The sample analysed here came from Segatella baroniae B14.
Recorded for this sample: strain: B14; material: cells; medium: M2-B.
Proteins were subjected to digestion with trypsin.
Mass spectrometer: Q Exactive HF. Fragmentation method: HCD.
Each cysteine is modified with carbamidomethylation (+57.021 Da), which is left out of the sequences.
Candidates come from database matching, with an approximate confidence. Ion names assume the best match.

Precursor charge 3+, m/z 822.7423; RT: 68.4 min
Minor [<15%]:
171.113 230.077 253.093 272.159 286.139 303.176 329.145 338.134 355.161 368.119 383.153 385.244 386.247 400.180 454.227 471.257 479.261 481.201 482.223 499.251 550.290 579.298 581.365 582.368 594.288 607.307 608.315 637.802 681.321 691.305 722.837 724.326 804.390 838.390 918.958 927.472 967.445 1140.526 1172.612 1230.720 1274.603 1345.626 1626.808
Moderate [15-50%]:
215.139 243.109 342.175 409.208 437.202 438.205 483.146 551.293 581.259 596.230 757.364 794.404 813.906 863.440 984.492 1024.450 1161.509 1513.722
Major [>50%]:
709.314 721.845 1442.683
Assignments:
303.176 → y2
838.390 → y6
1024.450 → y8
1161.509 → y9
581.259 → y9++
1274.603 → y10
637.802 → y10++
1345.626 → y11
1442.683 → y12
721.845 → y12++
1513.722 → y13
757.364 → y13++
1626.808 → y14
813.906 → y14++
863.440 → y15++
927.472 → y16++
984.492 → y17++
171.113 → b2
286.139 → b3
400.180 → b4
499.251 → b5
918.958 → y16-NH3++
383.153 → b4-NH3
482.223 → b5-NH3
724.326 → b7-NH3
471.257 → a5
230.077 → int(DN)
243.109 → int(NQ)
329.145 → int(VDN)
342.175 → int(VNQ)
Peptide call: AVDNVNQVIAPALHGECVFEQR, very strong
Molecular formula: C106H168N32O34S
Calculated mass: 2465.2121 Da
Species: Segatella baroniae
Order not fixed by the main ion series: A1-V2, G15-E16, C17-E20, Q21-R22